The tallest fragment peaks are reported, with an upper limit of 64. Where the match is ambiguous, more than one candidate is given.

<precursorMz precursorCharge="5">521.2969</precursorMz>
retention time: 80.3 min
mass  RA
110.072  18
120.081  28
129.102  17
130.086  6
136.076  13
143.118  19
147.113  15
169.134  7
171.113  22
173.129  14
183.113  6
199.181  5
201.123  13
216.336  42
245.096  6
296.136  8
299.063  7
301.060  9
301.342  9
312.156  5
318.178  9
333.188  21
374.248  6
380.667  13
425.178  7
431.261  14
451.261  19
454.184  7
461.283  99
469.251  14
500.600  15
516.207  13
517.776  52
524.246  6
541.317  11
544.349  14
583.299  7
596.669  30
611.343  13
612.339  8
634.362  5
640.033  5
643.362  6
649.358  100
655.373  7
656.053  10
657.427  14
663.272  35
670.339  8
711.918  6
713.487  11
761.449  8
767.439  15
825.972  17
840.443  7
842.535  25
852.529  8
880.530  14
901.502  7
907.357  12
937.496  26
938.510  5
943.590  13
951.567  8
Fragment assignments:
147.113 → y(1)
374.248 → y(3)
461.283 → y(4)
656.053 → y(17)+++
296.136 → b(3)
425.178 → b(4)
524.246 → b(5)
611.343 → b(16)+++
649.358 → b(17)+++
129.102 → y(1)-H2O
130.086 → y(1)-NH3
110.072 → H immonium
120.081 → F immonium
Match: SAHEVILDFIRSRPPLNPVSARK
Certainty: very likely
Could also be: none in contention
Modified residues: none | Calculated mass: 2601.4503 Da | Precursor mass error: -0.9 ppm | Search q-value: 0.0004 | Protein match: Protein spire homolog 1 (Spire1, Q52KF3) | Residues: 178-200 | Residues whose order the peaks leave open: S1-H3, L7-L16, P18-V19, A21-R22
Probably co-isolated: VALEGLRPTIPPGISPHVCK (4+), giving b(2) 171.113, y(5) 583.299, y(6) 670.339, y(8) 840.443, y(9) 937.496

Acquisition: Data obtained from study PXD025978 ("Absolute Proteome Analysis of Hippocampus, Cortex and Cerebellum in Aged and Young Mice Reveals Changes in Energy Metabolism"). Species sampled: Mus musculus. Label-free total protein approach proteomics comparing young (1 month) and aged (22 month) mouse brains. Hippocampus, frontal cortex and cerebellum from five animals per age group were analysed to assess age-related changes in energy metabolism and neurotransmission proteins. Digestion protease: trypsin. Instrument used: Q Exactive HF. Fragmentation used: HCD.